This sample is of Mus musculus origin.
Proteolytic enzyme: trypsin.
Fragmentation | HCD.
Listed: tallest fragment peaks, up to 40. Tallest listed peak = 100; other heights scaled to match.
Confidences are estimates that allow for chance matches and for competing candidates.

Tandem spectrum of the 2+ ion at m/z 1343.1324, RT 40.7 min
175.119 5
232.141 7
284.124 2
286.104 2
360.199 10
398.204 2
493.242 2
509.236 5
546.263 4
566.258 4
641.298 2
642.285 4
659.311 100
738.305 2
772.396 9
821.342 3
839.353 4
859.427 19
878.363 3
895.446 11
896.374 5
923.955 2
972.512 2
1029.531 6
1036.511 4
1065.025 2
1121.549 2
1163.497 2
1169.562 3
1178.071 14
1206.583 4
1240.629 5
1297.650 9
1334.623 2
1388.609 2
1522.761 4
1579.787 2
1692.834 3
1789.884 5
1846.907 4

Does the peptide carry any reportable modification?
Yes, the peptide has oxidation on P5, oxidation on P6, oxidation on P12 and oxidation on P23.

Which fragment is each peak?
175.119,y1+
232.141,y2+
360.199,y3+
546.263,y5+
659.311,y6+
772.396,y7+
859.427,y8+
972.512,y9+
1029.531,y10+
1240.629,y12+
1297.650,y13+
1522.761,y15+
1579.787,y16+
1692.834,y17+
1789.884,y18+
895.446,y18++
1846.907,y19+
923.955,y19++
1036.511,y21++
1065.025,y22++
1121.549,y23++
1178.071,y24++
1206.583,y25++
839.353,b9+
896.374,b10+
1163.497,b13+
1388.609,b15+
641.298,y6-H2O+
642.285,y6-NH3+
1169.562,y24-NH3++
821.342,b9-H2O+
878.363,b10-H2O+
1334.623,p-NH3++
284.124,int. GP[Oxidation]P[Oxidation]
493.242,int. PQGPP[Oxidation]
509.236,int. P[Oxidation]P[Oxidation]GPQ
566.258,int. P[Oxidation]P[Oxidation]GPQG

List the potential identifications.
* GDTGP[Oxidation]P[Oxidation]GPQGPP[Oxidation]GPQGPNGLSIP[Oxidation]GEQGR: highly likely

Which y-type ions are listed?
y1, y2, y3, y5, y6, y7, y8, y9, y10, y12, y13, y15, y16, y17, y18, y19, y21, y22, y23, y24 and y25.

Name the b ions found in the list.
b9, b10, b13 and b15.

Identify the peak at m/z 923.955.
Ion: y19++. m/z: 923.955. Corresponds to the last 19 residues (GPPGPQGPNGLSIPGEQGR), charge 2+.

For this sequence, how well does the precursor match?
We calculate m/z 1343.1286, so the error is +2.8 ppm.